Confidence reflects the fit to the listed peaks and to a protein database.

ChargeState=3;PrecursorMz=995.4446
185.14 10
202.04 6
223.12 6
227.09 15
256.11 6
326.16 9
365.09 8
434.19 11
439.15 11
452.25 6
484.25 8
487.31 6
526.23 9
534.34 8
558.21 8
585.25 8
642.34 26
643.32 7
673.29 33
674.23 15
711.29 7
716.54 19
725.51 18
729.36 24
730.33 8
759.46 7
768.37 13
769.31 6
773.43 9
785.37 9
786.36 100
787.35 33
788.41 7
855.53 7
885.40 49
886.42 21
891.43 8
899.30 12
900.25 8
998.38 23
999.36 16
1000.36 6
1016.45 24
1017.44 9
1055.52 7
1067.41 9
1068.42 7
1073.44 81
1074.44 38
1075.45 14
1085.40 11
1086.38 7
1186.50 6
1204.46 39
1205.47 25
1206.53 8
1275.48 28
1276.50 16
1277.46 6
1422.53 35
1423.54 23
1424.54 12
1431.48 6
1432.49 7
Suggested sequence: FSHDADPEVSYNSIFAMGMVGSGTNNAR(+10)
Confidence: confident, 99%
Close rivals: none
Modified residues: a heavy SILAC label on R28; Chemical formula: C120[13C]6H188N32[15N]4O44S2; Error: +0.5 ppm; Bond coverage: 20 of 27; From protein: 26S proteasome non-ATPase regulatory subunit 2 (PSMD2, Q13200); Location: 713-740; Protein's organism: Homo sapiens; Measured neutral mass: 2983.312 Da; Residues whose order the peaks leave open: F1-D4, P7-E8, Y11-S13
Labelled peaks: y(1)+ = 185.14, y(2)+ = 256.11, y(7)++ = 365.09, y(4)+ = 484.25, b(4)+ = 487.31, b(5)+ = 558.21, y(5)+ = 585.25, y(6)+ = 642.34, y(6)+ 13C = 643.32, b(6)+ = 673.29, b(6)+ 13C = 674.23, y(7)-H2O+ = 711.29, b(13)++ = 725.51, y(7)+ = 729.36, y(7)+ 13C = 730.33, y(15)-H2O++ = 759.46, y(15)++ or y(8)-H2O+ = 768.37, y(8)+ = 786.36, y(8)+ 13C = 787.35, b(15)++ = 855.53, y(9)+ = 885.40, y(9)+ 13C = 886.42, b(8)+ = 899.30, b(8)+ 13C = 900.25, b(9)+ = 998.38, b(9)+ 13C = 999.36, y(10)+ = 1016.45, y(10)+ 13C = 1017.44, y(11)-H2O+ = 1055.52, b(10)-H2O+ = 1067.41, b(10)-H2O+ 13C = 1068.42, y(11)+ = 1073.44, y(11)+ 13C = 1074.44, b(10)+ = 1085.40, b(10)+ 13C = 1086.38, y(12)-H2O+ = 1186.50, y(12)+ = 1204.46, y(12)+ 13C = 1205.47, y(13)+ = 1275.48, y(13)+ 13C = 1276.50, y(14)+ = 1422.53, y(14)+ 13C = 1423.54, b(13)-H2O+ = 1431.48, b(13)-NH3+ = 1432.49

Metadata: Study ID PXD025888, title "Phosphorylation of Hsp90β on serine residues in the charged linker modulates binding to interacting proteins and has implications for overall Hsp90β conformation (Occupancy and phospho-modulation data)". Source species: Homo sapiens. The instrument used was Orbitrap Fusion. The fragment scans are low resolution (about ±0.5 m/z).